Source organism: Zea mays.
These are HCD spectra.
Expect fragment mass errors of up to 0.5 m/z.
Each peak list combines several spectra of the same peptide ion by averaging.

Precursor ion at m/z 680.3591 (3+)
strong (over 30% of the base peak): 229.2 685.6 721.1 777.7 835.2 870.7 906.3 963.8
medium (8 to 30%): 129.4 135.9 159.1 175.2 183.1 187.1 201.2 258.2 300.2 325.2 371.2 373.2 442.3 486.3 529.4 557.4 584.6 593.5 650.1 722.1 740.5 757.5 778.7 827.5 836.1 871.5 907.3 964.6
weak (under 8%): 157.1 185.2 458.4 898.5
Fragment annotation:
mz,ion
157.1,y1-H2O
175.2,y1
201.2,a2
229.2,b2
300.2,b3
371.2,b4
486.3,b5
529.4,y12^2
593.5,y13^2
650.1,y14^2
685.6,y15^2
721.1,y16^2
740.5,y8-NH3
757.5,y8
777.7,y17^2
827.5,y9-NH3
835.2,y18^2
870.7,y19^2
898.5,y10-NH3
906.3,y20^2
963.8,y21^2
Assignment: IDAADLAALQAAASPSAGGGRR
Est. probability: 99%
Mods: none; Molecular formula: C84H143N29O30; Intensity explained: 79%; Cleavages seen: 12 of 21